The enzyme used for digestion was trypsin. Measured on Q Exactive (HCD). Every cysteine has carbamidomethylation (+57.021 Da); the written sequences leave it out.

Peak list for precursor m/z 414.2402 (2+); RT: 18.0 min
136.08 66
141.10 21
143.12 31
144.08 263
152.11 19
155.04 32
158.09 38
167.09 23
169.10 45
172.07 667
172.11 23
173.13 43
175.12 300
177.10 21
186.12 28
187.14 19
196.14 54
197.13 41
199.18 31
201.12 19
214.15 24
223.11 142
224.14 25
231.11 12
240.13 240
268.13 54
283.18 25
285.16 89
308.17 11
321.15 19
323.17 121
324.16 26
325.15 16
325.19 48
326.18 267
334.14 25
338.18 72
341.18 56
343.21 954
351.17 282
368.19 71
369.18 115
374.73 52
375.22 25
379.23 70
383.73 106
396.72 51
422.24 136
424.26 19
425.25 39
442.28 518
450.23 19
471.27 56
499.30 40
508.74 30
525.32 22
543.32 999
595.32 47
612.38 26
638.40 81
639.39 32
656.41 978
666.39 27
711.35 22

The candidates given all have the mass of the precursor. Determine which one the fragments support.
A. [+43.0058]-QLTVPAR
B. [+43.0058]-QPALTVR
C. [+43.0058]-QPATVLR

A fits best. The b and y ions that match come to 7 for A, 3 for B and 3 for C.

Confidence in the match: 0.85
What each peak is: {"141.10": "int(PA-CO)", "144.08": "a1", "158.09": "y1-NH3", "169.10": "int(PA)", "172.07": "b1", "173.13": "int(TV-CO)", "175.12": "y1", "197.13": "int(VP)", "201.12": "int(TV)", "268.13": "b2-NH3", "285.16": "b2", "326.18": "y3-NH3", "343.21": "y3", "368.19": "b3-H2O", "369.18": "b3-NH3", "425.25": "y4-NH3", "442.28": "y4", "525.32": "y5-H2O", "543.32": "y5", "638.40": "y6-H2O", "656.41": "y6"}